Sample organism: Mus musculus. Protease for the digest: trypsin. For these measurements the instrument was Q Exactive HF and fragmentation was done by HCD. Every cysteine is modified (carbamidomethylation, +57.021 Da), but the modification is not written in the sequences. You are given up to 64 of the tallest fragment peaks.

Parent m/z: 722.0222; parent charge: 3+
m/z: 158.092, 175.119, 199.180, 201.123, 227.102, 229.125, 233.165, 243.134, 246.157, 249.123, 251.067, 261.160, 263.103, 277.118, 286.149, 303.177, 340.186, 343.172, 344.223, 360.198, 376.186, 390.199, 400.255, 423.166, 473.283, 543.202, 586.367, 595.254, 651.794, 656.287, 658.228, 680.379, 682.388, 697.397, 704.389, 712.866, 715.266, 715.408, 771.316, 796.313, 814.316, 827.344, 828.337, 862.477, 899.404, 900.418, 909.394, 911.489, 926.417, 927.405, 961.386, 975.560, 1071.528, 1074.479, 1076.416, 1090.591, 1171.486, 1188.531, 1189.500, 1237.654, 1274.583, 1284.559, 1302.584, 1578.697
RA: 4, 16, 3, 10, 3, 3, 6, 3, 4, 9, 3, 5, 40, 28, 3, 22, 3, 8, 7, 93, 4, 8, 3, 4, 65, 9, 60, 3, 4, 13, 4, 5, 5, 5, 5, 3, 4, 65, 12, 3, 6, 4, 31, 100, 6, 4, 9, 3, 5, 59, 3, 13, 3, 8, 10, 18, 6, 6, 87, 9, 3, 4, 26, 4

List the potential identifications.
IPESGGDN(+0.98)GVFDIFELIGGAR (confidence 98%)

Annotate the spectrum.
- 862.477: y8
- 360.198: y4
- 1189.500: b12
- 715.408: y7
- 473.283: y5
- 586.367: y6
- 927.405: b10
- 263.103: internal FD
- 828.337: b9
- 277.118: internal FE
- 1302.584: b13
- 303.177: y3
- 1090.591: y10
- 175.119: y1
- 975.560: y9
- 656.287: b7
- 771.316: b8
- 543.202: internal PESGGD
- 249.123: internal FE-CO
- 1237.654: y11
- 909.394: b10-H2O
- 343.172: y4-NH3
- 1074.479: b11
- 899.404: a10
- 233.165: internal IF-CO
- 1171.486: b12-H2O
- 261.160: internal IF
- 697.397: y7-H2O
- 1578.697: b15
- 246.157: y2
- 158.092: y1-NH3
- 376.186: internal FDI
- 227.102: internal PE
- 340.186: b3
- 243.134: internal EL
- 286.149: y3-NH3
- 1274.583: a13

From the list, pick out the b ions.
b3, b7, b8, b9, b10, b11, b12, b13 and b15.

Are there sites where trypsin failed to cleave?
None were missed.

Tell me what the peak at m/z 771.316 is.
The signal at m/z 771.316 corresponds to b8, namely the first 8 residues (IPESGGDN), charge 1+.

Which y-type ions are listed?
y1, y2, y3, y4, y5, y6, y7, y8, y9, y10 and y11.